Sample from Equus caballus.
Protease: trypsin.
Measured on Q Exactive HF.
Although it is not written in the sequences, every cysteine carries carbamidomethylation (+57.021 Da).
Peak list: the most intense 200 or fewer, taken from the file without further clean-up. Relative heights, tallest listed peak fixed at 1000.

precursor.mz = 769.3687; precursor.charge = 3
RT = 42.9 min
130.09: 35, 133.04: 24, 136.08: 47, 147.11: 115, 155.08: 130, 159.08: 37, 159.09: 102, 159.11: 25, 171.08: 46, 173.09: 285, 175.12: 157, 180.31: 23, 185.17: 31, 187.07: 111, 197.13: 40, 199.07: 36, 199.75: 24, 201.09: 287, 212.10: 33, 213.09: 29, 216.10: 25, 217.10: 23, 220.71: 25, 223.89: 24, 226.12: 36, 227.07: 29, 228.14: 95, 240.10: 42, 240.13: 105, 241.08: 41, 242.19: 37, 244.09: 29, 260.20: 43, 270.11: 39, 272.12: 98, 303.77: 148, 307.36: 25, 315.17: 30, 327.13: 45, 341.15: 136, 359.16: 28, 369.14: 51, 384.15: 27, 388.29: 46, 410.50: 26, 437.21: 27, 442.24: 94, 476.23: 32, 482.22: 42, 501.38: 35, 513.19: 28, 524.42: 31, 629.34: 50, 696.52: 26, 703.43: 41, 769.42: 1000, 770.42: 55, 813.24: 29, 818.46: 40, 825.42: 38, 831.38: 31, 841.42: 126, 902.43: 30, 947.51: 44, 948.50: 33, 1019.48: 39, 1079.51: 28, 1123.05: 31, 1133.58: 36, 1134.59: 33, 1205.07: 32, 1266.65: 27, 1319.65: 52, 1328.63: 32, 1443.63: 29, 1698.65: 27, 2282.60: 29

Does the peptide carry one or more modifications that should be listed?
No, none to report.

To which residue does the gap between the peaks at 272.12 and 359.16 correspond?
Gap: 87.04 | Match: serine (S) | Residue mass: 87.03

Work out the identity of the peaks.
130.09 y1-NH3 | 147.11 y1 | 159.09 imm(W) | 173.09 a2 | 201.09 b2 | 216.10 internal SGA | 242.19 y2-H2O | 244.09 internal GEG | 260.20 y2 | 272.12 b3 | 315.17 internal SVQ | 341.15 b4-H2O | 359.16 b4 | 388.29 y3 | 501.38 y4 | 703.43 y6 | 818.46 y7 | 947.51 y8 | 1133.58 y9 | 1134.59 y9 13C | 1319.65 y11

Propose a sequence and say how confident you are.
AEASVQSGAGEGEWEDSDIKLK (prob. 99%)